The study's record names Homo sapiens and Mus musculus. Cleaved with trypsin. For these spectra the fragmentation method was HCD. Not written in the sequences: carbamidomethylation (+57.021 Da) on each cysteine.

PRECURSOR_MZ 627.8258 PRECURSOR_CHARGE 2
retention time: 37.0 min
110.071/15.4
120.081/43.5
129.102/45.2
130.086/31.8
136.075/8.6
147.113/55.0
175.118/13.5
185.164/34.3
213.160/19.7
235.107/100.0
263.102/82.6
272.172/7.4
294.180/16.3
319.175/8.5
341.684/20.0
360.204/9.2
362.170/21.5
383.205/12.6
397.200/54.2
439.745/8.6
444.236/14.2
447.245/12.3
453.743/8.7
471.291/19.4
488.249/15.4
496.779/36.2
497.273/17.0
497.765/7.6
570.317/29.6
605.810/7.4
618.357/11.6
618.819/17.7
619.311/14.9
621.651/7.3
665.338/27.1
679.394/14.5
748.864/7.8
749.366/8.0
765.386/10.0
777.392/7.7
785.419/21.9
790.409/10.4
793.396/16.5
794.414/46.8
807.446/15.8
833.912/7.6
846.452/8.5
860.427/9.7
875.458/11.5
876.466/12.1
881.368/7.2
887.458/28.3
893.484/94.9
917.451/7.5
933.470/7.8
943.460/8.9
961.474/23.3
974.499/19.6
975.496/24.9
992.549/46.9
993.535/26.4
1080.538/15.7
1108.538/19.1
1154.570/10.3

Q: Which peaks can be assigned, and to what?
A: 120.081 is Imm-F | 129.102 is y1-H2O | 130.086 is y1-NH3 | 147.113 is y1 | 235.107 is a2 | 263.102 is b2 | 294.180 is y2 | 362.170 is b3 | 447.245 is y8++ | 496.779 is y9++ | 570.317 is y10++ | 618.819 is prec-H2O++ | 619.311 is prec-NH3++ | 679.394 is y6 | 777.392 is y7-NH3 | 794.414 is y7 | 860.427 is b8 | 893.484 is y8 | 943.460 is b9-H2O | 961.474 is b9 | 992.549 is y9 | 1108.538 is b10

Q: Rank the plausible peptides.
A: DFVVDRAGTFK
Posterior probability: 0.99